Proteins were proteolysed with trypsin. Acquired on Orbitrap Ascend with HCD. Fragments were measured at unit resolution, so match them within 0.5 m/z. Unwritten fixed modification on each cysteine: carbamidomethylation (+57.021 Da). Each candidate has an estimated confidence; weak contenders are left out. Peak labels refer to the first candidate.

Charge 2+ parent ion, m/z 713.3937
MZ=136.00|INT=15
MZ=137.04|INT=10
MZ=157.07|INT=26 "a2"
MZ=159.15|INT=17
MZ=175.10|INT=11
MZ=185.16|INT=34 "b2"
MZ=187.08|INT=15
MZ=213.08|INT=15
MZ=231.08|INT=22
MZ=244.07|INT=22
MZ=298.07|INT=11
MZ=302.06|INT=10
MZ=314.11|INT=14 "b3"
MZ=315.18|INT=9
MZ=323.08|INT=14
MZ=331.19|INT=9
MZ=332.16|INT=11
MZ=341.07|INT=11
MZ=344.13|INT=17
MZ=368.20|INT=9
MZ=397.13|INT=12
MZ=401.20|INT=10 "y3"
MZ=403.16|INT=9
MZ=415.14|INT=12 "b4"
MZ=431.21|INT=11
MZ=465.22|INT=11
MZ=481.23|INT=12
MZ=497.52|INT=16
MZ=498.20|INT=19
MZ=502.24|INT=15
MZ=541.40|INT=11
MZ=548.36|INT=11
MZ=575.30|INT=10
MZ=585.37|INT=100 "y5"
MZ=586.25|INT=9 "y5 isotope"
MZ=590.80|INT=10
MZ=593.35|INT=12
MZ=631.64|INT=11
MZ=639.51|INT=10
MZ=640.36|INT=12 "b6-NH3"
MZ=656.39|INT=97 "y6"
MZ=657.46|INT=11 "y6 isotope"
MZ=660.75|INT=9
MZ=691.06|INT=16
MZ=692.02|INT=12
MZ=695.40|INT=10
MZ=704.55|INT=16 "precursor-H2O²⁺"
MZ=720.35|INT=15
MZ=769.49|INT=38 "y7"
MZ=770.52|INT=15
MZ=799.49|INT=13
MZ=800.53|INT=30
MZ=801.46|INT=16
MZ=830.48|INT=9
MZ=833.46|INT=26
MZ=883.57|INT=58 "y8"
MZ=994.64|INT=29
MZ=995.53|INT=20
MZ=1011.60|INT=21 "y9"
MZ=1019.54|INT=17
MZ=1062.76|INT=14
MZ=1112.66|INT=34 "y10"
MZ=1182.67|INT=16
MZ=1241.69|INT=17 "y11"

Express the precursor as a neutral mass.
1424.773 Da [(m/z − 1.00728) × 2].

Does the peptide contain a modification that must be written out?
Yes, this peptide has a heavy SILAC label on K13.

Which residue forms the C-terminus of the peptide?
Lysine, symbol K.

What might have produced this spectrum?
LAETQNIAPSFVK(+8)
Confidence: 99%

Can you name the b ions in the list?
b2, b3 and b4.

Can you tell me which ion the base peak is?
Assignment for m/z 585.37: y5, i.e. the last 5 residues (PSFVK), charge 1+.